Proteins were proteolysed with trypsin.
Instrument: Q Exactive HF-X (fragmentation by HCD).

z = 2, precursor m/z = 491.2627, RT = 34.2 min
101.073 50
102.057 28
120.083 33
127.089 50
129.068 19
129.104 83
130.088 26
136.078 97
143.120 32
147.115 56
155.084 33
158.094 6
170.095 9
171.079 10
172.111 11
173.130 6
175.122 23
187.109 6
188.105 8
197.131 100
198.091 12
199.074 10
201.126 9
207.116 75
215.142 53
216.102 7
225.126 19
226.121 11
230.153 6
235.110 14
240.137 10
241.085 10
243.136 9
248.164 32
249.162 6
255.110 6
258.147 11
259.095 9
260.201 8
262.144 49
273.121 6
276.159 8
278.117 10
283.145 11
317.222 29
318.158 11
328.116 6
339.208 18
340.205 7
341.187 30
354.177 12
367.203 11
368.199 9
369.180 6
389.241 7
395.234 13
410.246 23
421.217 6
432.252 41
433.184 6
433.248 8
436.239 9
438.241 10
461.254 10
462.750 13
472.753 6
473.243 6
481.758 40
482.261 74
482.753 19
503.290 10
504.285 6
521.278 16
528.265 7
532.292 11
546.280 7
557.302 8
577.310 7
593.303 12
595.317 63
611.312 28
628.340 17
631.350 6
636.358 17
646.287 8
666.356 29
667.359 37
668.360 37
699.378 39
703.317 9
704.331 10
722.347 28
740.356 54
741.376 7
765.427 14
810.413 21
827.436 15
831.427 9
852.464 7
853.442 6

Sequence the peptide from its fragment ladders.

With a charge of 2+, the precursor at m/z 491.2627 amounts to 980.511 Da as a neutral molecule.

Beginning at water plus a proton (19.018), read the y ions from the C-terminus:
y1 147.115: +128.097 = K
y2 276.159: +129.044 = E
y3 389.241: +113.082 = L/I
y5 577.310: +188.069 = a gap (could be G + M, or S + T, in either order)
y6 740.356: +163.046 = Y
y7 853.442: +113.086 = L/I
MH+ exceeds the last y ion by 128.08, corresponding to Q

What the steps support is QLY[188.069 Da]LEK; they leave the rest open. L is written for L/I.

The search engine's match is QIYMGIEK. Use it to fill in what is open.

MG weighs 188.062, for the gap of 188.069.
Whole peptide: calculated 980.500 Da, measured 980.511.

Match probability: 99%
Peak annotations: a1 = 101.073, immonium E = 102.057, y1-H2O = 129.104, y1-NH3 = 130.088, immonium Y = 136.078, y1 = 147.115, b2-NH3 = 225.126, y2-H2O = 258.147, y2 = 276.159, y3 = 389.241, p-H2O++ = 482.261, p-NH3++ = 482.753, y5 = 577.310, y6-H2O = 722.347, y6 = 740.356, y7 = 853.442